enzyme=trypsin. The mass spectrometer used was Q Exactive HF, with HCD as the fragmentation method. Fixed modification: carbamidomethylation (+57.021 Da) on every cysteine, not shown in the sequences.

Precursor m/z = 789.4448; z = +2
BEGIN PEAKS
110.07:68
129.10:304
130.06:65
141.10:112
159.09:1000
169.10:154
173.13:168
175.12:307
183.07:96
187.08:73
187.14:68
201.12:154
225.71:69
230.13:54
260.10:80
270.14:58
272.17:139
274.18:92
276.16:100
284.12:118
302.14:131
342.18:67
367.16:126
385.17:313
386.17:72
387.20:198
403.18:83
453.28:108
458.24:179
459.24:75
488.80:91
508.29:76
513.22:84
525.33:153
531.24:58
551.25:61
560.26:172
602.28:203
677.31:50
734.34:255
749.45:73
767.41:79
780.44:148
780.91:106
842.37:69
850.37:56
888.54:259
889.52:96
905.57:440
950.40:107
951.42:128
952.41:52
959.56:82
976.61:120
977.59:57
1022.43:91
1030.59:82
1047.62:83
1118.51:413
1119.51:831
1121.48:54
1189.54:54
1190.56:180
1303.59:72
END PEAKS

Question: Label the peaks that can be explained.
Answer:
| m/z | ion |
|---|---|
| 175.12 | y(1) |
| 183.07 | b(2)-H2O |
| 272.17 | y(2) |
| 284.12 | b(3)-H2O |
| 302.14 | b(3) |
| 385.17 | b(4)-H2O |
| 403.18 | b(4) |
| 453.28 | y(8)²⁺ |
| 488.80 | y(9)²⁺ |
| 508.29 | y(4)-NH3 |
| 513.22 | b(5)-H2O |
| 525.33 | y(4) |
| 531.24 | b(5) |
| 602.28 | b(6) |
| 780.44 | p-H2O²⁺ |
| 780.91 | p-NH3²⁺ |
| 888.54 | y(8)-NH3 |
| 905.57 | y(8) |
| 959.56 | y(9)-NH3 |
| 976.61 | y(9) |

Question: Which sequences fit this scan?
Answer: (+42.01)-SATTQAAPIAVPRPR (99%)